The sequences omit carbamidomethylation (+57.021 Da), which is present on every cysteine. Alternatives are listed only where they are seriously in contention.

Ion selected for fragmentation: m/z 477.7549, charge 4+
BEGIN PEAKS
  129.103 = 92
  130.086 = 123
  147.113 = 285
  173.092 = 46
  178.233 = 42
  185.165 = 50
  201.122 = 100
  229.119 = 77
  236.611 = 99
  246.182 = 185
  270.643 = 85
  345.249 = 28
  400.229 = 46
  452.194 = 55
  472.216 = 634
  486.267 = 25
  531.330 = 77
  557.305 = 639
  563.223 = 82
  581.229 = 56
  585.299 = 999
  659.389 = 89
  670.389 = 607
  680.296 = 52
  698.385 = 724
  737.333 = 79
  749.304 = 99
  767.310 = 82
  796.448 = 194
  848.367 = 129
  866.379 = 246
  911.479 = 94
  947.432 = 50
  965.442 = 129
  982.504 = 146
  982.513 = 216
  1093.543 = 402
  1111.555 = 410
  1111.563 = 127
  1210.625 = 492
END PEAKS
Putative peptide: AERDILVEADHQWVVK, 99%
Modified residues: none
Formula: C85H134N24O26
Calculated mass: 1906.9901 Da
Share of listed intensity explained: 81%
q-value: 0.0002
Precursor neutral mass: 1906.990 Da
Stretches of unproven order: A1-D4
Peak labels:
BEGIN PEAKS
  129.103 = 92 = y1-H2O+
  130.086 = 123 = y1-NH3+
  147.113 = 285 = y1+
  173.092 = 46 = a2+
  178.233 = 42 = unassigned
  185.165 = 50 = unassigned
  201.122 = 100 = int(DI-CO)
  229.119 = 77 = int(DI)
  236.611 = 99 = b4++
  246.182 = 185 = y2+
  270.643 = 85 = unassigned
  345.249 = 28 = y3+
  400.229 = 46 = unassigned
  452.194 = 55 = unassigned
  472.216 = 634 = b4+
  486.267 = 25 = unassigned
  531.330 = 77 = y4+
  557.305 = 639 = a5+
  563.223 = 82 = unassigned
  581.229 = 56 = unassigned
  585.299 = 999 = b5+
  659.389 = 89 = y5+
  670.389 = 607 = a6+
  680.296 = 52 = unassigned
  698.385 = 724 = b6+
  737.333 = 79 = unassigned
  749.304 = 99 = unassigned
  767.310 = 82 = unassigned
  796.448 = 194 = y6+
  848.367 = 129 = unassigned
  866.379 = 246 = unassigned
  911.479 = 94 = y7+
  947.432 = 50 = unassigned
  965.442 = 129 = unassigned
  982.504 = 146 = unassigned
  982.513 = 216 = y8+
  1093.543 = 402 = y9-H2O+
  1111.555 = 410 = y9+
  1111.563 = 127 = unassigned
  1210.625 = 492 = y10+
END PEAKS

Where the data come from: The study covers Spodoptera frugiperda and Trichoplusia ni. Experimental condition: strain: High Five; material: cells; extract: tryptic peptides, high pH reversed-phase prefractionated; method: MaxQuant Andromeda peak list, HCD FTMS. enzyme=trypsin. These are deconvoluted peaks, so an ion of higher charge, the precursor included, can appear at its 1+ m/z.